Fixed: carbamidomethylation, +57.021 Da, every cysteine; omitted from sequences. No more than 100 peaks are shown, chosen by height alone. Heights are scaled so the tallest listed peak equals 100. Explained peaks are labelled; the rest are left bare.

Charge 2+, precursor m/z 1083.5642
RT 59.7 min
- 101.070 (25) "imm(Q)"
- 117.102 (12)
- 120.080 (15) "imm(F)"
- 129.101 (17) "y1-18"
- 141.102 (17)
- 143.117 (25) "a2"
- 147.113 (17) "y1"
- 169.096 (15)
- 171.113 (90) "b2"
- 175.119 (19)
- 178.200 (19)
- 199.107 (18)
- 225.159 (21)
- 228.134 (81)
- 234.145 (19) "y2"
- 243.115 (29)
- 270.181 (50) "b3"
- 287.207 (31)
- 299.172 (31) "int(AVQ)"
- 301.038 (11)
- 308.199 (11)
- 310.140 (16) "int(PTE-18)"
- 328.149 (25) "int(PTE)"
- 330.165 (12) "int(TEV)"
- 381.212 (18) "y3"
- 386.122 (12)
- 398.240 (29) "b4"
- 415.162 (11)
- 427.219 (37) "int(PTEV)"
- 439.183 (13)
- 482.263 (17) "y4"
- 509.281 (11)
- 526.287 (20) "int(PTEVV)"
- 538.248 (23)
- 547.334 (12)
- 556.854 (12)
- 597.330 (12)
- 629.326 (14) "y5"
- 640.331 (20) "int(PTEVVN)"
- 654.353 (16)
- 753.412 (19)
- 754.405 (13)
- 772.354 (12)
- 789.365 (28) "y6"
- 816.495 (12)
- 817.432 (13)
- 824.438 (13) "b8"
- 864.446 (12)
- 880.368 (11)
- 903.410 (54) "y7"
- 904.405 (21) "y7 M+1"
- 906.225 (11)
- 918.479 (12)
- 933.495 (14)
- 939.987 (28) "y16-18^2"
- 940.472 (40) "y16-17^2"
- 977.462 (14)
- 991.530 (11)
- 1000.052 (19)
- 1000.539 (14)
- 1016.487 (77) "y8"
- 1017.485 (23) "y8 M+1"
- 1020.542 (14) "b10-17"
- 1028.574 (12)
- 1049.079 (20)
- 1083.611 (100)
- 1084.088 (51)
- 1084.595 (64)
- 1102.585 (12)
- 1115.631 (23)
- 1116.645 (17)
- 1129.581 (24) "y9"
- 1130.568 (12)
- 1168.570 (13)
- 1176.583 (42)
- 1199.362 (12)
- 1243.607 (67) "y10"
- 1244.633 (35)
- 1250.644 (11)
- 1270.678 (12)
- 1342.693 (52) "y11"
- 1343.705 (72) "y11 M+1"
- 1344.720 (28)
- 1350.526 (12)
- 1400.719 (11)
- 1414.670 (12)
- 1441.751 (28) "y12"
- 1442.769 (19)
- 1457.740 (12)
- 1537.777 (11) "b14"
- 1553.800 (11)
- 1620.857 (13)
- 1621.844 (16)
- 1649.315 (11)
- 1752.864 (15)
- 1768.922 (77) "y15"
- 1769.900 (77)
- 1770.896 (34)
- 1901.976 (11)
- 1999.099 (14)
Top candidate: VAVQPTEVVNILNCFTFSK
Estimated probability: 0.99
Mods: only the fixed ones
Theoretical neutral mass: 2165.1191 Da
Precursor mass error: -2.4 ppm
Matched intensity: 46%
Observed mass: 2165.114 Da

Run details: The sample: run type: standard. Fragmentation | HCD. The peptides are synthetic standards.